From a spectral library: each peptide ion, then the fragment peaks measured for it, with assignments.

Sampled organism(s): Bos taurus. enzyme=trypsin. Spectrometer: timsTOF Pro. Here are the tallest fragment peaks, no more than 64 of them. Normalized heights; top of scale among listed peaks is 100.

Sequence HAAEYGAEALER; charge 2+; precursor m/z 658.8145
```text
209.107 36% (b2)
269.125 9%
352.115 11%
391.175 10% (b4-H2O)
405.194 12%
409.185 60% (b4)
420.655 15%
430.157 12%
451.199 12%
458.192 14%
465.707 11%
472.702 9%
474.713 29%
488.282 20% (y4)
491.198 18%
502.258 11%
519.159 14%
520.253 14%
522.723 16%
542.770 11%
549.219 15%
552.267 11%
552.757 14%
564.241 15%
568.769 14%
572.246 55% (b5)
573.810 12%
576.174 9%
579.792 10%
594.725 11%
595.793 12%
597.294 9%
605.809 14%
606.321 10%
606.346 15%
609.815 15%
613.265 9%
615.811 10%
622.679 12%
623.278 10%
628.499 11%
629.779 11%
636.095 9%
637.866 10%
640.746 12%
649.809 61% (parent-H2O++)
649.828 13%
649.840 21%
650.311 78% (parent-NH3++)
650.822 31%
657.114 11%
688.365 10% (y6)
689.367 10%
698.191 10%
745.386 43% (y7)
758.389 9%
856.402 9%
908.444 70% (y8)
931.574 10%
985.422 13%
1037.497 28% (y9)
1108.524 100% (y10)
1110.535 24%
1179.553 15% (y11)
```
ID confidence: 99%

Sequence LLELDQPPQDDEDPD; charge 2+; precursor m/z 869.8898
```text
231.101 21% (y2)
243.136 3%
323.170 2% (internal-QPP)
346.126 5% (y3)
356.217 3% (b3)
435.198 2%
438.204 3%
455.734 3%
469.297 3% (b4)
553.240 4%
566.323 4% (b5-H2O)
572.184 3% (y5-H2O)
584.330 5% (b5)
599.304 13%
601.355 3%
658.362 2%
684.384 8%
685.408 2%
694.375 4% (b6-H2O)
695.366 9% (b6-NH3)
696.382 2%
705.216 7% (y6)
712.386 100% (b6)
713.106 3%
726.828 2%
743.281 2%
744.363 10%
746.320 3%
749.193 4%
758.829 2%
759.325 3%
767.828 3%
779.296 6%
779.336 3%
797.291 25%
809.887 3%
816.377 3%
817.371 3%
824.366 3%
827.397 4%
837.723 3%
840.402 2%
847.745 3%
848.067 5%
848.403 5%
849.069 6%
852.880 3%
860.886 3% (parent-H2O++)
862.393 3%
866.058 4%
866.622 2%
871.889 3%
872.437 3%
926.412 3%
932.332 6%
963.452 3%
965.129 3%
1010.416 2%
1027.386 74% (y9)
1034.551 2% (b9)
1057.534 2%
1074.841 3%
1167.531 3%
1508.670 4% (b13)
```
ID confidence: 99%

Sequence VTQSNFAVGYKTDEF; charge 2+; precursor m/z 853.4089
```text
233.095 8%
277.136 7%
356.684 12%
397.147 8%
398.204 8% (b4-H2O)
445.208 10%
474.231 12%
493.213 9%
502.233 8%
525.237 15%
530.273 7%
531.221 10%
547.284 8%
607.282 8%
615.313 7%
619.314 12%
639.297 37% (y5)
649.309 13%
649.337 7%
660.283 9%
660.305 8% (b6-NH3)
677.330 18% (b6)
682.327 8%
695.880 8%
706.341 14% (b13++)
731.334 24% (b7-NH3)
748.367 22% (b7)
752.410 12%
752.905 12%
753.343 23% (y13++)
753.359 7%
753.414 13%
753.851 48%
753.953 7%
770.865 33% (b14++)
772.850 10%
777.839 7%
790.376 9%
802.364 7% (y6)
804.372 29%
812.844 8%
813.392 10%
814.728 9%
825.342 8%
830.405 9% (b8-NH3)
830.902 14%
832.866 10%
841.370 13% (y7-H2O)
844.399 11% (parent-H2O++)
844.899 17% (parent-NH3++)
845.397 30% (parent-NH3++ isotope)
855.445 19%
855.947 34%
856.374 7%
856.460 9%
859.341 22%
859.381 100% (y7)
958.446 13% (y8)
1011.461 8% (y9-H2O)
1027.416 7%
1029.484 24% (y9)
1176.557 8% (y10)
1268.523 7%
1292.488 7%
```
ID confidence: 99%